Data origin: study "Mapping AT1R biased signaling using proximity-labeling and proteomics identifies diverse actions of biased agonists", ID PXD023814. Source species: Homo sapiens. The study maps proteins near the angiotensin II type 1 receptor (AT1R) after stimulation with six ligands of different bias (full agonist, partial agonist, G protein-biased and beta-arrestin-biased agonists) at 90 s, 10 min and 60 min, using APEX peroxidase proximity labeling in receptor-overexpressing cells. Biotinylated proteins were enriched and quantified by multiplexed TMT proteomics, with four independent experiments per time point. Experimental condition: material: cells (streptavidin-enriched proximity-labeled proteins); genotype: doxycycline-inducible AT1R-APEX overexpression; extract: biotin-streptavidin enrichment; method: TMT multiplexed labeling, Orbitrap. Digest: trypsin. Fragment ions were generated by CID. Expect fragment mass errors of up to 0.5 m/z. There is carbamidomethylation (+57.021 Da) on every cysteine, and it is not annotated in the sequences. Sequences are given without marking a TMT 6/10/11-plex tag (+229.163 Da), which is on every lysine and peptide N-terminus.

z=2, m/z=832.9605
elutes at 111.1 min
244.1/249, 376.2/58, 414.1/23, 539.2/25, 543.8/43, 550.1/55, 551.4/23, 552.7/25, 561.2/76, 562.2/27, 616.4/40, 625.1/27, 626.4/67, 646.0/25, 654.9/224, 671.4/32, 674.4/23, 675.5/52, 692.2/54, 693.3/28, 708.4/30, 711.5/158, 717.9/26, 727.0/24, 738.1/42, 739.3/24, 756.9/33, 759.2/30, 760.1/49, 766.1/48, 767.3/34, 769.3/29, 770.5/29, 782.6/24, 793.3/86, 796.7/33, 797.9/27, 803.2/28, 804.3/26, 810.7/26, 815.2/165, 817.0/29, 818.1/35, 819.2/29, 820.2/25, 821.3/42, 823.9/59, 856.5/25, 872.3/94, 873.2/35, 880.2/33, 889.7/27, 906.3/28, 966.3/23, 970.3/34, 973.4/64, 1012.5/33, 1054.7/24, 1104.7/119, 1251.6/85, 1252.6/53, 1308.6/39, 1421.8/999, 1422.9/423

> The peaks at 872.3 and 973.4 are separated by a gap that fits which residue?
Peak-to-peak difference 101.1; matches threonine (T), residue mass 101.0.

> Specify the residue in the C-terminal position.
Glutamine (Q).

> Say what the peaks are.
244.1 -> y2 | 414.1 -> y4 | 561.2 -> y5 | 692.2 -> y6 | 793.3 -> y7 | 906.3 -> y8 | 759.2 -> b5 | 872.3 -> b6 | 973.4 -> b7 | 1104.7 -> b8 | 1251.6 -> b9 | 1308.6 -> b10 | 1421.8 -> b11 | 823.9 -> precursor-18^2 | 562.2 -> y5 13C | 693.3 -> y6 13C | 873.2 -> b6 13C | 1252.6 -> b9 13C | 1422.9 -> b11 13C

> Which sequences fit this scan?
DLSTLLTMFGLPQ
Probability correct: 99%
Competing matches: none in contention

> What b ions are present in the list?
b5, b6, b7, b8, b9, b10 and b11.

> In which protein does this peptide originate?
Peroxisomal targeting signal 1 receptor (PEX5, P50542), residues 627 to 639.

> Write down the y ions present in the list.
y2, y4, y5, y6, y7 and y8.